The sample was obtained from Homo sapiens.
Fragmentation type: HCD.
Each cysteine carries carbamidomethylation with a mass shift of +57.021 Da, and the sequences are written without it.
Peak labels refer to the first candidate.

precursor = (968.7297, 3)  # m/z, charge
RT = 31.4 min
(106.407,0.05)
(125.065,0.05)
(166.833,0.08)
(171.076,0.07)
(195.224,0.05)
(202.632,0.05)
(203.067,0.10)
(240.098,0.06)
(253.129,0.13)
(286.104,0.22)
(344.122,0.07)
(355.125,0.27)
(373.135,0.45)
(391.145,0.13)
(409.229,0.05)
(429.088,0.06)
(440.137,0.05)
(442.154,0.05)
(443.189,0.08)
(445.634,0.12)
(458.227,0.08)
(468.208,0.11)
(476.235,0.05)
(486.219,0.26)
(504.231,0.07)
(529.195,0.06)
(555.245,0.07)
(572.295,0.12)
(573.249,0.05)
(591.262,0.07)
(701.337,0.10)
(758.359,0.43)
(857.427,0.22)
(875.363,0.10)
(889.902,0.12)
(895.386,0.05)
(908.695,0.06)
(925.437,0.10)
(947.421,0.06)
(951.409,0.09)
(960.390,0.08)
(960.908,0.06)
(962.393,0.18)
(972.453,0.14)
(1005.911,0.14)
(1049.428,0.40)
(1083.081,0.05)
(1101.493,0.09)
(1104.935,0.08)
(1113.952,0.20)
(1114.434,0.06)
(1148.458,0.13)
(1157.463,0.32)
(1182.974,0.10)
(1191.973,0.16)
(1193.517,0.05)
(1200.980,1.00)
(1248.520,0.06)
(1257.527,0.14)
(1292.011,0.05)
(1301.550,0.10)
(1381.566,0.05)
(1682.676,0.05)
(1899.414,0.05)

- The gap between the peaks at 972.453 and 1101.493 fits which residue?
  The gap comes to 129.040. The residue that fits is glutamate (E), residue mass 129.043.

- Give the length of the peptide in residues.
  It has 27 residues.

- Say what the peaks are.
  y2 +PH = 253.129; y3 +R = 409.229; y4 +Y = 572.295; y5 +E = 701.337; y6 +G = 758.359; y7 +V = 857.427; y8 +D = 972.453; y9 +E = 1101.493; y15 2+ = 875.363; y17 2+ +SS = 962.393; y18 2+ +S = 1005.911; y19 2+ +S = 1049.428; y20 2+ +E = 1113.952; y21 2+ +S = 1157.463; y22 2+ +S = 1200.980; y23 2+ +L = 1257.527; b2 +DS = 203.067; b4 +TS = 391.145; b5 +L = 504.231; b6 +S = 591.262; y20-H2O 2+ = 1104.935; y21-H2O 2+ = 1148.458; y22-H2O 2+ = 1191.973; y23-H2O 2+ = 1248.520; b3-H2O = 286.104; b4-H2O = 373.135; b5-H2O = 486.219; b6-H2O = 573.249; a5 = 476.235

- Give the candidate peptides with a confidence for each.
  {"DSTSLSSESSSSSSESEEEDVGEYRPH": "99%"}

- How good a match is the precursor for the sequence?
  The theoretical m/z is 968.7306, which gives an error of -1.0 ppm.